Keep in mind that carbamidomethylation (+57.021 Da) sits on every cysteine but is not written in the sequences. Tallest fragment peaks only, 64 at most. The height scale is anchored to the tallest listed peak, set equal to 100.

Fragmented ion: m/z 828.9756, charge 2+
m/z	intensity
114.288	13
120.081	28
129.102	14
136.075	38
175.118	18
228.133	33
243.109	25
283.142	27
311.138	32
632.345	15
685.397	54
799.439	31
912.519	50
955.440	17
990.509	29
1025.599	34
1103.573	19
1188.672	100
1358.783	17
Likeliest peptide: INAGIYILNPSVLNR
Posterior probability: 99%
Formula: C75H125N21O21
Calculated monoisotopic mass: 1655.9359 Da
Backbone bonds with an ion: 8 of 14
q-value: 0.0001
Source protein: Mannose-1-phosphate guanyltransferase (ASPBRDRAFT_196573, A0A1L9UHB7)
Position in protein: 172-186
Protein's organism: Aspergillus brasiliensis
Observed mass: 1655.937 Da
Residues whose order the peaks leave open: I1-N2, G4-I5, P10-N14
Peaks accounted for:
136.08 → immonium Y
175.12 → y1
228.13 → b2
243.11 → int(NAG)
632.35 → b6
685.40 → y6
799.44 → y7
912.52 → y8
1025.60 → y9
1188.67 → y10
1358.78 → y12

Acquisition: Taxonomy: Aspergillus brasiliensis CBS 101740. Sample details: strain: CBS 101740; material: conidia; treatment: untreated control; dose: 0 J/cm2. Enzyme used for proteolysis: trypsin. Instrument used: Q Exactive HF.